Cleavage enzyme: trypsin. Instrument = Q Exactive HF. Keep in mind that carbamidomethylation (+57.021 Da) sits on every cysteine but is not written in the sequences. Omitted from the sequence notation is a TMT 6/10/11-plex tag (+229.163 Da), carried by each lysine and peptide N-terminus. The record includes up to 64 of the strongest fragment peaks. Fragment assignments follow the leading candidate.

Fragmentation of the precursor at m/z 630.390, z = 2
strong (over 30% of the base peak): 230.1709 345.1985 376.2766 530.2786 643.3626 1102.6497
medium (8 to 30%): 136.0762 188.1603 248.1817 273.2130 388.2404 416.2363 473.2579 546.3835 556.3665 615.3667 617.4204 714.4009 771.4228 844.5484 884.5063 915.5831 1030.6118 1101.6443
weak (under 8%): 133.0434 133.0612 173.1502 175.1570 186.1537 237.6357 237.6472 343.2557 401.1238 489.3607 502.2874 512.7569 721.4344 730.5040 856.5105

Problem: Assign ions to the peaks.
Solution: 376.2766 is y1 +K, 489.3607 is y2 +L, 546.3835 is y3 +G, 617.4204 is y4 +A, 730.5040 is y5 +I, 844.5484 is y7 +GG, 915.5831 is y8 +A, 345.1985 is b1 +D, 416.2363 is b2 +A, 473.2579 is b3 +G, 530.2786 is b4 +G, 643.3626 is b5 +I, 714.4009 is b6 +A, 771.4228 is b7 +G, 884.5063 is b8 +L, 388.2404 is a2, 502.2874 is a4, 615.3667 is a5, 856.5105 is a8, 230.1709 is tag ion

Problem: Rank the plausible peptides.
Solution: DAGGIAGLK
Conf.: 99%

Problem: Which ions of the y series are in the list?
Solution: y1, y2, y3, y4, y5, y7 and y8.

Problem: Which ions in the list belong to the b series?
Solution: b1, b2, b3, b4, b5, b6, b7 and b8.

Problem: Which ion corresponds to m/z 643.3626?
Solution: The peak at m/z 643.3626 comes from b5, that is, the first 5 residues (DAGGI), charge 1+.